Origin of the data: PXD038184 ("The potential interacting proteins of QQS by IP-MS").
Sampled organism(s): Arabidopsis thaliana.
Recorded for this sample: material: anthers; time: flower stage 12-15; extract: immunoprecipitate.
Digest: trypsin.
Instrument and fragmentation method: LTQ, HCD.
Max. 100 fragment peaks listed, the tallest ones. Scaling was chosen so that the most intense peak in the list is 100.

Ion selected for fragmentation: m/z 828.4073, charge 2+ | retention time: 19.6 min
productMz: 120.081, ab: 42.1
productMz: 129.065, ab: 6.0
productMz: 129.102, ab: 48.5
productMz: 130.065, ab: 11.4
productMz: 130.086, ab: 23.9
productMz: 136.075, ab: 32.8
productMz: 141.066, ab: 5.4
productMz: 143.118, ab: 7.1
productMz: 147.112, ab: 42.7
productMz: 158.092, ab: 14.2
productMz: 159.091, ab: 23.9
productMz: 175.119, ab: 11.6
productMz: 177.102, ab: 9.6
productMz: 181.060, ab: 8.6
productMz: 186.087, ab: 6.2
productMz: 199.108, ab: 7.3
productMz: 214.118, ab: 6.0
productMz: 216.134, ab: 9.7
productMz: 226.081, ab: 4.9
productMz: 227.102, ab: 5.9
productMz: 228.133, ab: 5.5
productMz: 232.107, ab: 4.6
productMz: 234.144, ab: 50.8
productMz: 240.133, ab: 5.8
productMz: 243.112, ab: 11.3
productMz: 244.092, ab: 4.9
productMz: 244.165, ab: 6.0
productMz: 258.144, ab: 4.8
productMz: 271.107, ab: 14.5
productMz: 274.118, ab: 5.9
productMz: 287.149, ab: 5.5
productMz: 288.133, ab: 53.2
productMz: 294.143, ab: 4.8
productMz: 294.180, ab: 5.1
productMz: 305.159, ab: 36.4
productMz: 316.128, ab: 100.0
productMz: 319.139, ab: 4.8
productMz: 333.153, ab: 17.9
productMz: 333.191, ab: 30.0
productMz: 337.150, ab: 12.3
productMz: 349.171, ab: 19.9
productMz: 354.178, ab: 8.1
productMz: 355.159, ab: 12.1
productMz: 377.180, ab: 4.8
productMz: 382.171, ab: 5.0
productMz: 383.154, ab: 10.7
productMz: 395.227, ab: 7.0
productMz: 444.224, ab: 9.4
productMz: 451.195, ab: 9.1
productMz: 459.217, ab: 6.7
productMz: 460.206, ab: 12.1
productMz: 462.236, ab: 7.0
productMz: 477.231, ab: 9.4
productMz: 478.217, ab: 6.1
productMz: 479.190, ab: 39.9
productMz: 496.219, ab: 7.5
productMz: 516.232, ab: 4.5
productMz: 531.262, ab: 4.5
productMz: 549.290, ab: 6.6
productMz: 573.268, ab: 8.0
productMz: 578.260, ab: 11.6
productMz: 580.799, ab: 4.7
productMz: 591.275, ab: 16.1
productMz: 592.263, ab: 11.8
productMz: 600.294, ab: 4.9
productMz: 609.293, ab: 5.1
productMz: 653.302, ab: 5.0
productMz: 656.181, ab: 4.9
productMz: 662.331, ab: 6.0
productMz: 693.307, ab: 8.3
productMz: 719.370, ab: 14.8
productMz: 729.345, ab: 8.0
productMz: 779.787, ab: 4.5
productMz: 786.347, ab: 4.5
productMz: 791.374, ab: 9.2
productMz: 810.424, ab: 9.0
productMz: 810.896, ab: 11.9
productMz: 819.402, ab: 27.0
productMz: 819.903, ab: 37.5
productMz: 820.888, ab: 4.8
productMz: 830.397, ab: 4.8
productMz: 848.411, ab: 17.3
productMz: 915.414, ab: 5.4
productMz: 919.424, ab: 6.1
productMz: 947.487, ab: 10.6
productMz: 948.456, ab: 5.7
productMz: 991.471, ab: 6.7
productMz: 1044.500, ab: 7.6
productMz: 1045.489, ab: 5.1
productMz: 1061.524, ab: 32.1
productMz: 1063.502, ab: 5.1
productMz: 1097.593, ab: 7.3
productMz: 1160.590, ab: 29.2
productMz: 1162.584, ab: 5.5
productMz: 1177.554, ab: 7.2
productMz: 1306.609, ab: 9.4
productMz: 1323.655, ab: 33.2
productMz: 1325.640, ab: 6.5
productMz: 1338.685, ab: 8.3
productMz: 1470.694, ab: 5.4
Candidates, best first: {"[+57.0215]-QFYVNVEKEEWK": "65%"}
Ions assigned: 147.112 is y1 | 333.191 is y2 | 462.236 is y3 | 591.275 is y4 | 719.370 is y5 | 848.411 is y6 | 947.487 is y7 | 1061.524 is y8 | 531.262 is y8++ | 1160.590 is y9 | 580.799 is y9++ | 1323.655 is y10 | 662.331 is y10++ | 186.087 is b1 | 333.153 is b2 | 496.219 is b3 | 129.102 is y1-H2O | 130.086 is y1-NH3 | 444.224 is y3-H2O | 573.268 is y4-H2O | 830.397 is y6-H2O | 1044.500 is y8-NH3 | 316.128 is b2-NH3 | 479.190 is b3-NH3 | 578.260 is b4-NH3 | 791.374 is b6-NH3 | 919.424 is b7-H2O | 1177.554 is b9-NH3 | 653.302 is b10-H2O++ | 158.092 is a1 | 305.159 is a2 | 819.402 is precursor-H2O++ | 214.118 is VN internal | 240.133 is EK-H2O internal | 258.144 is EK internal | 377.180 is YVN internal | 120.081 is imm F | 136.075 is imm Y | 159.091 is imm W | 819.903 is precursor-H2O++ M+1